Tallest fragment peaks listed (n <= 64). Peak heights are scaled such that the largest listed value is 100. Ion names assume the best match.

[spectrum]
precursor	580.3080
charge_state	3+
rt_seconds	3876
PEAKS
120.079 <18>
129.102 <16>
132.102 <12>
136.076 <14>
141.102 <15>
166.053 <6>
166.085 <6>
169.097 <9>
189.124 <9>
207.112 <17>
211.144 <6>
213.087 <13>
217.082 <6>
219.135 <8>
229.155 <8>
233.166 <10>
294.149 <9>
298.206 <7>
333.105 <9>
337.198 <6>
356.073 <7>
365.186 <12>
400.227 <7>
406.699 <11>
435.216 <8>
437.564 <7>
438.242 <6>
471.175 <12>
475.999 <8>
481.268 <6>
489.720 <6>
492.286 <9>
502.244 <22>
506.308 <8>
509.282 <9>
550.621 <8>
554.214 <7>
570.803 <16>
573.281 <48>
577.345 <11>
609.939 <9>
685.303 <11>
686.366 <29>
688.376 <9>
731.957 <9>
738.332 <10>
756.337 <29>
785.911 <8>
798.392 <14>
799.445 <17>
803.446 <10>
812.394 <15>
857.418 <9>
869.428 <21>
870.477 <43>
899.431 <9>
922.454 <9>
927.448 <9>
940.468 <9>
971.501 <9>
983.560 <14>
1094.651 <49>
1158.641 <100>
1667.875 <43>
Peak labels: 573.28 [y5+] | 870.48 [y8+] | 1667.88 [y15+] | 686.37 [y6+] | 756.34 [b7+] | 502.24 [y4+] | 869.43 [b8+] | 799.45 [y7+] | 141.10 [a2+] | 983.56 [y9+] | 471.18 [int. PDEE] | 365.19 [y3+] | 685.30 [int. PDEETL] | 738.33 [b7-H2O+] | 492.29 [y9++] | 922.45 [b9-H2O+] | 509.28 [y5-CH4SO+] | 940.47 [b9+] | 169.10 [b2+] | 294.15 [y2+] | 785.91 [y14++] | 400.23 [y7++] | 337.20 [int. HAK] | 166.05 [y1+]
Match: APDEETLIALLAHAKM(+15.99) [99%]
Mods: oxidation on M16; Formula: C76H127N19O25S; Calculated monoisotopic mass: 1737.8971 Da; Protein's organism: Homo sapiens; Neutral mass: 1737.902 Da; Order not shown by the fragments: D3-L7

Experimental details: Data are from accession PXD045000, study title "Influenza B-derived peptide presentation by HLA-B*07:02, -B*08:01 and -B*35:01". Sample organism: Homo sapiens. Sample details: strain: C1R.B*07:02; material: B-lymphoblastoid cells; genotype: transfected with HLA-B*07:02; treatment: uninfected; extract: HLA class I peptides immunopurified with W6/32 antibody; fraction: pool 7. The samples were not digested with a protease. Instrument: Q Exactive.